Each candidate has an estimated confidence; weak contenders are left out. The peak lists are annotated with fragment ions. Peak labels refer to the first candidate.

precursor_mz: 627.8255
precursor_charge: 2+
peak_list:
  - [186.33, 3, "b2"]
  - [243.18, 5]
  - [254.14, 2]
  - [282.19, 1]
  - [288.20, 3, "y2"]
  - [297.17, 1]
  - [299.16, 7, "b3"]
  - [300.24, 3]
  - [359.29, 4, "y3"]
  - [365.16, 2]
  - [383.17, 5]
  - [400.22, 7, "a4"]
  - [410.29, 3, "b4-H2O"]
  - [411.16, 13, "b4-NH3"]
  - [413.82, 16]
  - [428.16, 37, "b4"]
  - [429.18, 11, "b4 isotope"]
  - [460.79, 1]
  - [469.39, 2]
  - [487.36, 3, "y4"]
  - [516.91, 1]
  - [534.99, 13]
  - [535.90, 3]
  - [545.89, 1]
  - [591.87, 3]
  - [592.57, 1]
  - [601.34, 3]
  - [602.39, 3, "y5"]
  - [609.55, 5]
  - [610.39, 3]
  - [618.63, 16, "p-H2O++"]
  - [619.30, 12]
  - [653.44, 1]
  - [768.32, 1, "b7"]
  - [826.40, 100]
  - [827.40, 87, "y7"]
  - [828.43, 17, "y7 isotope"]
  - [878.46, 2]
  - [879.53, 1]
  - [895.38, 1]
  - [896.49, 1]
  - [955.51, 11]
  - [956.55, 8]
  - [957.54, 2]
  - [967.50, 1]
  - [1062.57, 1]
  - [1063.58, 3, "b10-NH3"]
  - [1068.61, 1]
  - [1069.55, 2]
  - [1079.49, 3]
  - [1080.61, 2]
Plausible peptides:
1) ANLEPQN[+0.9840]QALR [more likely than not]
2) ANLEPQ[+0.9840]NQALR [less likely]
3) AN[+0.9840]LEPQNQALR [less likely]
Same sequence; the site is what is uncertain.
Precursor neutral mass: 1253.636 Da

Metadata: The analysed material came from Arabidopsis thaliana. Proteolytic enzyme: trypsin. MS instrument: LTQ Orbitrap Velos. Fragments were measured at unit resolution, so match them within 0.5 m/z.